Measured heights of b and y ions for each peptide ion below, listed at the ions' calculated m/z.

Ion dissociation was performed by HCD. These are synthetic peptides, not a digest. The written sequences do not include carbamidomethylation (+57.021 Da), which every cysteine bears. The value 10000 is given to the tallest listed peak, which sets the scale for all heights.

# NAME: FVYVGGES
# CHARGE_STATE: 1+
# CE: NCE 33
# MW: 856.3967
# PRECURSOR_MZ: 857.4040
# Product m/z	Relative	ion
247.144	10000	b2+
292.114	300	y3+
349.135	1100	y4+
410.207	7300	b3+
448.204	1300	y5+
509.276	400	b4+
611.267	600	y6+
752.361	300	b7+
$$$$

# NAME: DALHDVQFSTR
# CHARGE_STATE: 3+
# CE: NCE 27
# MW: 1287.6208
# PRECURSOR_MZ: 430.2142
# Product m/z	Relative	ion
175.119	900	y1+
182.103	200	y3++
187.071	1100	b2+
255.637	600	y4++
276.167	1200	y2+
276.624	600	b5++
326.158	400	b6++
363.199	6802	y3+
390.188	400	b7++
437.214	700	b4+
495.244	1200	y8++
510.267	10000	y4+
551.786	1000	y9++
552.241	3799	b5+
587.304	100	y10++
638.326	1200	y5+
651.310	3899	b6+
737.394	300	y6+
779.368	1600	b7+
852.421	1000	y7+
$$$$

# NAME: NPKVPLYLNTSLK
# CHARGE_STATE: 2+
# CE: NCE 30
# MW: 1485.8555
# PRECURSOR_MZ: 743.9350
# Product m/z	Relative	ion
147.113	500	y1+
212.103	500	b2+
260.197	300	y2+
340.198	1700	b3+
439.266	4099	b4+
524.805	800	y9++
562.320	400	y5+
574.340	300	y10++
638.387	600	y11++
675.404	300	y6+
686.914	400	y12++
838.467	400	y7+
1048.604	10000	y9+
1147.672	1700	y10+
1275.767	500	y11+
$$$$

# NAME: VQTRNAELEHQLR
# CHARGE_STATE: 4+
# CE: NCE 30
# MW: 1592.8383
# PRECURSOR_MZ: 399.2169
# Product m/z	Relative	ion
175.119	2600	y1+
228.134	900	b2+
277.164	6899	y4++
288.203	2300	y2+
398.227	1600	y6++
416.262	7202	y3+
422.562	200	y10+++
456.244	7900	y11+++
498.267	500	y8++
498.931	7300	y12+++
553.320	10000	y4+
633.339	200	y10++
682.363	5801	y5+
683.863	800	y11++
795.447	2200	y6+
799.406	200	b7+
924.490	500	y7+
$$$$

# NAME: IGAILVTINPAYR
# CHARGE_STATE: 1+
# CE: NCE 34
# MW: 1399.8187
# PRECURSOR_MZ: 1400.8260
# Product m/z	Relative	ion
175.119	7700	y1+
242.150	3799	b3+
338.182	900	y2+
355.234	10000	b4+
468.318	4399	b5+
506.272	9702	y4+
567.386	2800	b6+
620.315	2900	y5+
668.434	2300	b7+
733.399	1600	y6+
781.518	1200	b8+
834.447	1500	y7+
895.561	1200	b9+
933.515	1400	y8+
1046.599	1200	y9+
1159.683	600	y10+
$$$$

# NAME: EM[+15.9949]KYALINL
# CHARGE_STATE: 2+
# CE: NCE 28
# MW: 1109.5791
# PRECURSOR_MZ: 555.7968
# Product m/z	Relative	ion
132.102	2041	y1+
246.145	10000	y2+
277.085	612	b2+
359.229	1122	y3+
376.686	408	b6++
405.180	204	b3+
433.228	408	b7++
472.313	204	y4+
490.250	408	b8++
568.244	408	b4+
639.281	919	b5+
752.365	2754	b6+
834.508	919	y7+
865.449	2551	b7+
979.492	816	b8+
$$$$

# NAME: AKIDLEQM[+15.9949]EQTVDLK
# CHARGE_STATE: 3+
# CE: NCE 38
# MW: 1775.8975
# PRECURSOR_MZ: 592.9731
# Product m/z	Relative	ion
147.113	4900	y1+
200.139	4399	b2+
260.197	10000	y2+
313.223	1801	b3+
335.692	500	b6++
375.224	4500	y3+
399.721	200	b7++
428.250	2400	b4+
473.239	200	b8++
474.292	1899	y4+
537.760	100	b9++
541.334	1899	b5+
575.340	4099	y5+
670.377	1700	b6+
703.398	1300	y6+
798.436	1200	b7+
832.441	1700	y7+
945.471	300	b8+
979.477	400	y8+
$$$$

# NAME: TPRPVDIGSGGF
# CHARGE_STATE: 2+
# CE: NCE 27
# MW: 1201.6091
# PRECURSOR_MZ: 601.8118
# Product m/z	Relative	ion
166.086	10000	y1+
199.108	1500	b2+
223.108	6802	y2+
280.129	2500	y3+
333.682	400	b6++
355.209	1300	b3+
367.161	900	y4+
418.735	1300	b8++
424.183	1600	y5+
462.251	1300	b9++
490.762	900	b10++
519.272	3501	b11++
537.267	1000	y6+
551.330	1400	b5+
666.357	5298	b6+
779.441	4299	b7+
836.462	4399	b8+
848.415	900	y9+
923.495	5200	b9+
980.516	4399	b10+
1037.537	4500	b11+
$$$$

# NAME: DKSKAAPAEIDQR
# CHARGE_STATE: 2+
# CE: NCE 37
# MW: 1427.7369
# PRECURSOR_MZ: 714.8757
# Product m/z	Relative	ion
175.119	4900	y1+
244.129	2400	b2+
303.178	10000	y2+
331.161	1600	b3+
418.204	800	y3+
530.293	1100	b5+
531.289	1801	y4+
601.330	1200	b6+
828.421	6099	y7+
899.458	3501	y8+
970.495	3201	y9+
$$$$

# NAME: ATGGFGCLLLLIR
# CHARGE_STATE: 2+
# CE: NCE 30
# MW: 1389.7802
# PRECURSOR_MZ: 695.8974
# Product m/z	Relative	ion
173.092	1100	b2+
175.119	1801	y1+
287.135	1000	b4+
288.203	1600	y2+
401.287	2600	y3+
434.203	400	b5+
514.371	2800	y4+
552.834	100	y9++
609.855	100	y11++
627.455	3301	y5+
660.379	100	y12++
740.539	2900	y6+
877.424	100	b9+
900.570	2800	y7+
957.591	10000	y8+
1104.660	2200	y9+
1161.681	1300	y10+
1218.703	4099	y11+
$$$$